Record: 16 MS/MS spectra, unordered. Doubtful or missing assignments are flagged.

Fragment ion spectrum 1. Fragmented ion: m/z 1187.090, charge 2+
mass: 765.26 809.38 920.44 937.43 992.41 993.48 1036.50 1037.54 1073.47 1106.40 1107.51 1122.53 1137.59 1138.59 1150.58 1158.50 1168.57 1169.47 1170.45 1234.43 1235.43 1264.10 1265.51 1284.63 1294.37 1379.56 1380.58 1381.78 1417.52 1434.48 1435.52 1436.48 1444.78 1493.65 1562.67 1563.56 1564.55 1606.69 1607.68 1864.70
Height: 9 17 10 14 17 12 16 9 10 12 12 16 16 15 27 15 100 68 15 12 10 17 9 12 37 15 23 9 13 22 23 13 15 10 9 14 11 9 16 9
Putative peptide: HFGEFFNLNQTVQSTIEDIK[Label:13C(6)]
Confidence: more likely than not
Identified fragments: 765.26: b6, 992.41: b8, 1106.40: b9, 1234.43: b10, 1434.48: b12, 1562.67: b13, 1122.53: y10-17, 1417.52: b12-17, 993.48: b8 isotope, 1235.43: b10 isotope, 1435.52: b12 isotope

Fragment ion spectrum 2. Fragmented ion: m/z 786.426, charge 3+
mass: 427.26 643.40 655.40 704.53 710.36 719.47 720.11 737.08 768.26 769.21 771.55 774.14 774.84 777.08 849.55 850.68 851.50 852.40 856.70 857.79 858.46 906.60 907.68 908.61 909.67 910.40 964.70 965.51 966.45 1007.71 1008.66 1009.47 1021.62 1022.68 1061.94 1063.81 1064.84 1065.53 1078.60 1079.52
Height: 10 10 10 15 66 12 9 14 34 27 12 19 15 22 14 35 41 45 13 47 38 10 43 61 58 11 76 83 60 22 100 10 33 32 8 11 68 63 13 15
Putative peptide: VELSDVQNPAISITENVLHFK[Label:2H(4)]
Confidence: highly likely
Identified fragments: 737.08: y13^2+, 857.79: y15^2+, 907.68: y16^2+, 1008.66: y18^2+, 1064.84: y19^2+, 643.40: b6, 771.55: b7, 965.51: y17^2+ or b9-17

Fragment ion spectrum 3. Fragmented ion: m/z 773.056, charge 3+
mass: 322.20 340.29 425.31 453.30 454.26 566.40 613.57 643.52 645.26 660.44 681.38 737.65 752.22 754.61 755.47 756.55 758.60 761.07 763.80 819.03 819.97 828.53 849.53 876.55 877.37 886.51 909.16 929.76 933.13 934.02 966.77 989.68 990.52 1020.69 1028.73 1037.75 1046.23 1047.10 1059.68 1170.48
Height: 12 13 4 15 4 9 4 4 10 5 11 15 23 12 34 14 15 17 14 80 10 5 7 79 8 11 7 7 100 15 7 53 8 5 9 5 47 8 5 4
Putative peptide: [Delta:H(2)C(2)]-ISLLLDPGSFVESDMFVEHR
Confidence: less likely
Identified fragments: 819.03: y14^2+, 876.55: y15^2+, 933.13: y16^2+, 989.68: y17^2+, 1046.23: y18^2+, 340.29: b3, 453.30: b4, 566.40: b5, 681.38: b6, 322.20: b3-18, 425.31: a4, 454.26: b4 isotope

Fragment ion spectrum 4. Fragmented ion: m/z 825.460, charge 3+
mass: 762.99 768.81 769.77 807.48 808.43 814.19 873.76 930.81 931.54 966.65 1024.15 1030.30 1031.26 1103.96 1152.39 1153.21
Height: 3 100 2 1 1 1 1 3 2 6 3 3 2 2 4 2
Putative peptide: GLPFQANAQDIINFFAPLK[Label:13C(6)15N(2)]PVR[Label:13C(6)15N(4)]
Confidence: highly likely
Identified fragments: 966.65: y17^2+, 768.81: y20^3+

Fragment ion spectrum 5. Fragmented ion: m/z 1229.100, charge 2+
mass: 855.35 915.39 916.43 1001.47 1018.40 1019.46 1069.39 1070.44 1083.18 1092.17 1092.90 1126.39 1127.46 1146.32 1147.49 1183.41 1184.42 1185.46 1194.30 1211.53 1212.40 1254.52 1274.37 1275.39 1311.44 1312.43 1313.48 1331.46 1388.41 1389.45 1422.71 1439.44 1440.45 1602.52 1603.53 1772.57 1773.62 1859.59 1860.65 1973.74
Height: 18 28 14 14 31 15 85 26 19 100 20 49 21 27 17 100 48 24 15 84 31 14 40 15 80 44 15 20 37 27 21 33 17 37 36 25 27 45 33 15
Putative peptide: C[Carbamidomethyl]NPIISGLYQGAGGPGPGGFGAQGPK
Confidence: highly likely
Identified fragments: 915.39: y10, 1069.39: y12, 1126.39: y13, 1183.41: y14, 1254.52: y15, 1311.44: y16, 1439.44: y17, 1602.52: y18, 1772.57: y20, 1859.59: y21, 1092.17: y24^2+, 855.35: b8, 1018.40: b9, 1146.32: b10, 1274.37: b12, 1331.46: b13, 1388.41: b14, 916.43: y10 isotope, 1019.46: b9 isotope, 1070.44: y12 isotope, 1127.46: y13 isotope, 1147.49: b10 isotope, 1184.42: y14 isotope, 1275.39: b12 isotope, 1312.43: y16 isotope, 1389.45: b14 isotope, 1440.45: y17 isotope, 1603.53: y18 isotope, 1773.62: y20 isotope, 1860.65: y21 isotope

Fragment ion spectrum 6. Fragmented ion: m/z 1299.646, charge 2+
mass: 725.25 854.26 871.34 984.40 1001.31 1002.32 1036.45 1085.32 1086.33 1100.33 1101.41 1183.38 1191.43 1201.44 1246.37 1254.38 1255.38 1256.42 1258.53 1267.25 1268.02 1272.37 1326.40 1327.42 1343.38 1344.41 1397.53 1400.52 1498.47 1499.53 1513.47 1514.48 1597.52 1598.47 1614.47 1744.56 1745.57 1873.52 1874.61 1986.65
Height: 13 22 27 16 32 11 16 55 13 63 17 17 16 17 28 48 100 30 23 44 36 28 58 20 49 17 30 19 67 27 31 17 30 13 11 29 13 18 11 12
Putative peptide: DHMVLLEFVTAAGITHGMDELYK[Label:13C(6)15N(2)]
Confidence: about even
Identified fragments: -

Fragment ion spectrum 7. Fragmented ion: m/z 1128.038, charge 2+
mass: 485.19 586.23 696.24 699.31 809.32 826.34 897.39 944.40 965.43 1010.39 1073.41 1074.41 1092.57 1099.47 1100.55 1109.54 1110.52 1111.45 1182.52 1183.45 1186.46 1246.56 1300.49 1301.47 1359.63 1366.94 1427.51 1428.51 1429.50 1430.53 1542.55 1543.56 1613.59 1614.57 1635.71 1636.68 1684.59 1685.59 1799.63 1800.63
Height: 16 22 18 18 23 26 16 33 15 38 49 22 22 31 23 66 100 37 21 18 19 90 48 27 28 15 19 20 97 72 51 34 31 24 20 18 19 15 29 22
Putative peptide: NNNIDAAIENIENMLTSENK[Label:13C(6)15N(2)]
Confidence: almost certain
Identified fragments: 485.19: y4, 586.23: y5, 699.31: y6, 944.40: y8, 1073.41: y9, 1186.46: y10, 1300.49: y11, 1429.50: y12, 1542.55: y13, 1613.59: y14, 1684.59: y15, 1799.63: y16, 826.34: b8, 1182.52: b11, 696.24: b7-17, 809.32: b8-17, 1074.41: y9 isotope, 1183.45: b11 isotope, 1301.47: y11 isotope, 1430.53: y12 isotope, 1543.56: y13 isotope, 1614.57: y14 isotope, 1685.59: y15 isotope, 1800.63: y16 isotope

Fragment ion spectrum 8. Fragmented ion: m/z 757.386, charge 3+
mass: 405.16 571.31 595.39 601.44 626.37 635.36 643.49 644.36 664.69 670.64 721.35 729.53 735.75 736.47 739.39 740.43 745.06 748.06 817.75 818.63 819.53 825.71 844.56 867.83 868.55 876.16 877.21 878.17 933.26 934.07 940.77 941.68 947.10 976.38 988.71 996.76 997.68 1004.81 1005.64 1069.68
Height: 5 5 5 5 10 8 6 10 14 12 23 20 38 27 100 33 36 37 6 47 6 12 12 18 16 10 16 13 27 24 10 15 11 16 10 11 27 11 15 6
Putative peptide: M[Oxidation]EQMVFC[Carbamidomethyl]QDQIYSVVLK[Label:2H(4)]K[Label:2H(4)]
Confidence: about even
Other candidates: MEQM[Oxidation]VFC[Carbamidomethyl]QDQIYSVVLK[Label:2H(4)]K[Label:2H(4)] - less likely
Too few site-determining ions to place the modification firmly.
Identified fragments for the leading candidate: 844.56: y7, 745.06: y12^2+, 818.63: y13^2+, 867.83: y14^2+, 997.68: y16^2+, 405.16: b3, 635.36: b5, 988.71: y16-18^2+

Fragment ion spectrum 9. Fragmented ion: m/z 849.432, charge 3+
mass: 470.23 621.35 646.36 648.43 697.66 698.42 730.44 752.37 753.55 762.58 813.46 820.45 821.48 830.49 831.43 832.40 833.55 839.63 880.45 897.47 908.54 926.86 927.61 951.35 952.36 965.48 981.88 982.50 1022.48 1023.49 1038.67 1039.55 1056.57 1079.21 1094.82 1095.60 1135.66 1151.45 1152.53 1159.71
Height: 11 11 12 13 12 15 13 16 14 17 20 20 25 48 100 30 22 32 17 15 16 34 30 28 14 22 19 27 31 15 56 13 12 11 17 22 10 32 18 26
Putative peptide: GAVEIIFKGHENVEAAQAEYIEK at M+1
Confidence: highly likely
Identified fragments: 752.37: y6, 880.45: y7, 951.35: y8, 1022.48: y9, 1151.45: y10, 908.54: y16^2+, 981.88: y17^2+, 1038.67: y18^2+, 1159.71: y20^2+, 470.23: b5, 648.43: b12^2+, 762.58: b14^2+, 1079.21: b20^2+, 1135.66: b21^2+, 730.44: b7 or y19^3+, 830.49: a8 or y22^3+, 897.47: b17^2+ or b9-18, 952.36: y8 isotope, 1023.49: y9 isotope, 1152.53: y10 isotope

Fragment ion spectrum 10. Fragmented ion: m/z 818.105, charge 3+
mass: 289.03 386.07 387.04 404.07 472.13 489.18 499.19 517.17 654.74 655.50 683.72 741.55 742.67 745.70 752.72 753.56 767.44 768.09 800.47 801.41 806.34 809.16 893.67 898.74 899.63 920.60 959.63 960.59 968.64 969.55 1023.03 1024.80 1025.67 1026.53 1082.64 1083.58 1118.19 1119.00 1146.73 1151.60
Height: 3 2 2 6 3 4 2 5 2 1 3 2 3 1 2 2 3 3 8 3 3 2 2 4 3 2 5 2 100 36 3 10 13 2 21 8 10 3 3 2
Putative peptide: C[Carbamidomethyl]GADIPSQEADK[Label:2H(4)]MFFLIEK[Label:2H(4)]IK[Label:2H(4)]
Confidence: highly likely
Identified fragments: 898.74: y7, 968.64: y16^2+, 1024.80: y17^2+, 1082.64: y18^2+, 1118.19: y19^2+, 1146.73: y20^2+, 289.03: b3, 404.07: b4, 517.17: b5, 1151.60: b20^2+, 959.63: y16-18^2+, 386.07: b4-18, 489.18: a5, 899.63: y7 isotope

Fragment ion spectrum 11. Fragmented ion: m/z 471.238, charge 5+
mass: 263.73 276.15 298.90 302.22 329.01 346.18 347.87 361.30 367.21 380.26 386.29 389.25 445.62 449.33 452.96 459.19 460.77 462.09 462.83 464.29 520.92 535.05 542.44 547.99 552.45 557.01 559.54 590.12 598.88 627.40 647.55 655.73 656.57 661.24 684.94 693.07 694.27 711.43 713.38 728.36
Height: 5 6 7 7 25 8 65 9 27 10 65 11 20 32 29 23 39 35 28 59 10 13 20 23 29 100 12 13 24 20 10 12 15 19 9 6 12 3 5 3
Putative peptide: KSGVSDHWALDDHH[Carbamidomethyl]ALHLTR
Confidence: less likely
Other candidates: KSGVSDHWALDDHHALH[Carbamidomethyl]LTR - less likely; KSGVSDHWALDDH[Carbamidomethyl]HALHLTR - less likely
Too few site-determining ions to place the modification firmly.
Identified fragments for the leading candidate: 276.15: y2, 389.25: y3, 263.73: y4^2+, 452.96: y7^2+, 728.36: y12^2+, 661.24: y16^3+, 713.38: y18^3+, 459.19: b5, 711.43: b7, 449.33: b8^2+, 598.88: b11^2+, 656.57: b12^2+, 694.27: y17^3+ or b7-17

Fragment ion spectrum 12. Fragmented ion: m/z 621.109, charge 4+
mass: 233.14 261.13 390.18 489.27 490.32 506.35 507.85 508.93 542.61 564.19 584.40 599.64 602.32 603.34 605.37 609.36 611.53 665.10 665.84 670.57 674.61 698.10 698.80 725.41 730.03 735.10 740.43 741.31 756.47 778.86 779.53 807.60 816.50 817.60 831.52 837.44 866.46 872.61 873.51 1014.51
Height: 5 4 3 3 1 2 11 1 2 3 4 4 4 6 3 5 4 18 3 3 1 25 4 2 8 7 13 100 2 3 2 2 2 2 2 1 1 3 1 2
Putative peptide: FLEVIK[Label:13C(6)15N(2)]PFC[Carbamidomethyl]VILPEIQK[Label:13C(6)15N(2)]PER[Label:13C(6)15N(4)]
Confidence: highly likely
Identified fragments: 507.85: y8^2+, 670.57: y11^2+, 872.61: y14^2+, 665.10: y16^3+, 698.10: y17^3+, 741.31: y18^3+, 261.13: b2, 390.18: b3, 489.27: b4, 602.32: b5, 584.40: b5-18, 725.41: b12-18^2+, 233.14: a2

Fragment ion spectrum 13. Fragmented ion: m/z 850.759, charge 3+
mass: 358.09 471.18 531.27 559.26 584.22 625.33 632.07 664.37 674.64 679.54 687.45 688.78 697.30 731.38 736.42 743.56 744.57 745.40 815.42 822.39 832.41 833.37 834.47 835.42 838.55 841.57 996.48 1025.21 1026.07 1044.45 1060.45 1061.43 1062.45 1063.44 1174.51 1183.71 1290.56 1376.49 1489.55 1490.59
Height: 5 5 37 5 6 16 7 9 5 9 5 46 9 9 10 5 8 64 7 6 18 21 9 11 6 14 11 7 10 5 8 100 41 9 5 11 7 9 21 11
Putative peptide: R[Label:13C(6)15N(4)]VFIMDSC[Carbamidomethyl]DELIPEYLNFIR[Label:13C(6)15N(4)]
Confidence: highly likely
Identified fragments: 559.26: y4, 835.42: y6, 1061.43: y8, 531.27: y8^2+, 1174.51: y9, 632.07: b10^2+, 1376.49: b11, 688.78: b11^2+, 1489.55: b12, 745.40: b12^2+, 996.48: b16^2+, 1060.45: y17-18^2+, 736.42: b12-18^2+, 1183.71: b19^2+ or y19-18^2+, 1062.45: y8 isotope, 1490.59: b12 isotope

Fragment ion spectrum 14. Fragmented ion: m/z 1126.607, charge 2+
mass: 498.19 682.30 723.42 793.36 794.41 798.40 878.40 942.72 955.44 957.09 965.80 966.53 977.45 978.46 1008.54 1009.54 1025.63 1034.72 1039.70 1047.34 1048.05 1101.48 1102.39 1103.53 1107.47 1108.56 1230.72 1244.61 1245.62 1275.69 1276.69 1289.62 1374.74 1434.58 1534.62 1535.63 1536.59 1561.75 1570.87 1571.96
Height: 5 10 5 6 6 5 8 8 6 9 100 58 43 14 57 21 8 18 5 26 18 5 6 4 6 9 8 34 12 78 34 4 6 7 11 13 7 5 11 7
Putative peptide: [Delta:H(2)C(2)]-ASPSPTDPVVPAVPIGPPPAGFR
Confidence: less likely
Identified fragments: 798.40: y8, 1008.54: y10, 1107.47: y11, 1275.69: y13, 1374.74: y14, 1570.87: y16, 942.72: y19^2+, 1034.72: y21^2+, 682.30: b7, 878.40: b9, 977.45: b10, 1244.61: b13, 723.42: y7-18, 1025.63: y21-18^2+, 978.46: b10 isotope, 1009.54: y10 isotope, 1245.62: b13 isotope, 1276.69: y13 isotope, 1571.96: y16 isotope

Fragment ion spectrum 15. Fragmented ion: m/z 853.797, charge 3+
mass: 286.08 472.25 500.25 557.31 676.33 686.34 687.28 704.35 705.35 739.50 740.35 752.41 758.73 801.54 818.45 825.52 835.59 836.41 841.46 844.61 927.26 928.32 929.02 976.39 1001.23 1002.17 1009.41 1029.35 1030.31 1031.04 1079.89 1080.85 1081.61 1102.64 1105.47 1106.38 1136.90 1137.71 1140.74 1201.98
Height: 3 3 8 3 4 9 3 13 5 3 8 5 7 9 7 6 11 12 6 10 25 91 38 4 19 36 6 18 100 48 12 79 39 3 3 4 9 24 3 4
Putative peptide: GVEITGFPEAQALGLEVFHAGTALK[Label:2H(4)]
Confidence: highly likely
Identified fragments: 928.32: y18^2+, 1002.17: y19^2+, 1030.31: y20^2+, 1080.85: y21^2+, 1137.71: y22^2+, 286.08: b3, 500.25: b5, 557.31: b6, 704.35: b7, 801.54: b8, 1001.23: b10, 676.33: a7, 686.34: b7-18 or b14^2+, 705.35: b7 isotope

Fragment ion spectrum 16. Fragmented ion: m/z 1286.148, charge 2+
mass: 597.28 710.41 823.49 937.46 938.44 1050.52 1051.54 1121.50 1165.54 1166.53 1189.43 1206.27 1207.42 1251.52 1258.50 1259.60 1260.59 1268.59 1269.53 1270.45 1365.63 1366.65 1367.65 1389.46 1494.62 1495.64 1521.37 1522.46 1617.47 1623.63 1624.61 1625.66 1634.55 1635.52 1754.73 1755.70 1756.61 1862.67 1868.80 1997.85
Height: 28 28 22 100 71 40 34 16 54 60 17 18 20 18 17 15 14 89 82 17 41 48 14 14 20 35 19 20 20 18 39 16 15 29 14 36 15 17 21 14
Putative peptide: TSGDTLELMEESLDINLLNNAIR[Label:13C(6)15N(4)]
Confidence: highly likely
Identified fragments: 597.28: y5, 710.41: y6, 823.49: y7, 937.46: y8, 1050.52: y9, 1165.54: y10, 1365.63: y12, 1494.62: y13, 1623.63: y14, 1754.73: y15, 1206.27: b11, 1521.37: b14, 1634.55: b15, 938.44: y8 isotope, 1522.46: b14 isotope

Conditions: Source species: Homo sapiens. The study searches for cellular proteins that bind the interferon-induced antiviral protein MX2 in human 293T cells. Tagged MX2, MX1, the MX2 R11-13A mutant, GFP or GFP fused to the MX2 amino-terminal domain, or empty vector were over-expressed in cells labelled by 3-plex SILAC, affinity purified, pooled and compared by binding protein ratios. SILAC-labelled 293T cells transfected with tagged constructs; streptavidin affinity purification; pooled samples on SDS-PAGE, in-gel trypsin digestion; nanoLC C18 reversed phase, Orbitrap Velos Pro, data-dependent Top20 CID. Digested with trypsin. These spectra were measured on LTQ Orbitrap Velos. Expect fragment mass errors of up to 0.5 m/z.